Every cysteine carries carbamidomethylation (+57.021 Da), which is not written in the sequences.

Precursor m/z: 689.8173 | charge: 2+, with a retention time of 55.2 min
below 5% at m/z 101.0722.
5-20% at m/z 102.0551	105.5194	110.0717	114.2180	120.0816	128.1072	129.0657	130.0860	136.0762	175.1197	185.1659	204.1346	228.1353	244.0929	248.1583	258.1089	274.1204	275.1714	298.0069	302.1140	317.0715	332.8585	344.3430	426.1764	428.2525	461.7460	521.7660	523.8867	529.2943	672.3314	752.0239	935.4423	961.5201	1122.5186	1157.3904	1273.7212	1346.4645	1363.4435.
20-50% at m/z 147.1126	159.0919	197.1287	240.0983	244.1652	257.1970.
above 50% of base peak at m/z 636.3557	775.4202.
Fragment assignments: 147.1126 is y1 +K, 248.1583 is y2 +T, 775.4202 is y7, 935.4423 is y8 +C, 258.1089 is b2 +EQ, 130.0860 is y1-NH3, 240.0983 is b2-H2O, 426.1764 is b3-H2O, 102.0551 is a1, 101.0722 is immonium Q, 159.0919 is immonium W
Best candidate: EQWCPTSELTK
ID confidence: 0.99
Next best: none in contention
Modifications: only the fixed ones
Elemental formula: C59H91N15O21S
Precursor error: -2.5 ppm
Share of listed intensity explained: 34%
Backbone bonds with an ion: 5 of 10
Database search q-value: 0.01
Species: Drosophila melanogaster
Order not fixed by the main ion series: E1-Q2, P5-L9

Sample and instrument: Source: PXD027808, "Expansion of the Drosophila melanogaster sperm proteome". The sample is from Drosophila melanogaster. Sample details: strain: w1118; material: sperm from seminal vesicles; time: 7 days old; medium: cornmeal medium. The proteins underwent trypsin digestion. Mass spectrometer used: Q Exactive.